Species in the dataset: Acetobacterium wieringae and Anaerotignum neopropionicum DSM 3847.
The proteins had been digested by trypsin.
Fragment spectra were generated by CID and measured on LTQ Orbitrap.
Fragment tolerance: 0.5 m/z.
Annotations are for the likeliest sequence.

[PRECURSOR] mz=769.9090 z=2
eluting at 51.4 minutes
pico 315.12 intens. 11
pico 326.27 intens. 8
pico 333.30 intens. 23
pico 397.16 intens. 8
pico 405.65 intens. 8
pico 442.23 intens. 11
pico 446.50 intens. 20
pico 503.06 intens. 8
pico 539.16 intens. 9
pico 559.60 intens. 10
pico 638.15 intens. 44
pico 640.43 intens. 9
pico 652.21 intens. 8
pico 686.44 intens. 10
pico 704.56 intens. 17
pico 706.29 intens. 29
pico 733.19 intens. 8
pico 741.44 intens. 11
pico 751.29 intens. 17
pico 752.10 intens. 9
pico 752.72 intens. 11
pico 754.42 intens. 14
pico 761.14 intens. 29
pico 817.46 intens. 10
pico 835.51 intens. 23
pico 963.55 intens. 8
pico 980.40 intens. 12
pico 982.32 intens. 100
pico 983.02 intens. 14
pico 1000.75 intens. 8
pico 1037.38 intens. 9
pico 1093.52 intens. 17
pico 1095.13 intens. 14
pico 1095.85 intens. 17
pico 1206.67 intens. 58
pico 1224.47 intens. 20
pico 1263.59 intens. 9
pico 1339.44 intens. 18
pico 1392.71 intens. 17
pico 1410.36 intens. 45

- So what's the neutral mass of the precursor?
  1537.803 Da, from (m/z − 1.00728) × 2.

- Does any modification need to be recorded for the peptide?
  No.

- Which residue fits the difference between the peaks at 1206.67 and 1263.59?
  The match is glycine (G): gap 56.92, residue mass 57.02.

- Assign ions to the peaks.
  y8: 982.32
b10: 1206.67
y12: 1410.36
prec-H2O(2+): 761.14
y6: 706.29
y7: 835.51
y3: 333.30
y10: 1224.47
y11: 1339.44
b6: 704.56
b9: 1093.52
b12: 1392.71
b8: 980.40
b3: 315.12
b6-H2O: 686.44
y7-H2O: 817.46
b5-H2O: 539.16
b11: 1263.59
b8-NH3: 963.55

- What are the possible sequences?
  1) KADEIFEFLLGEK - 0.99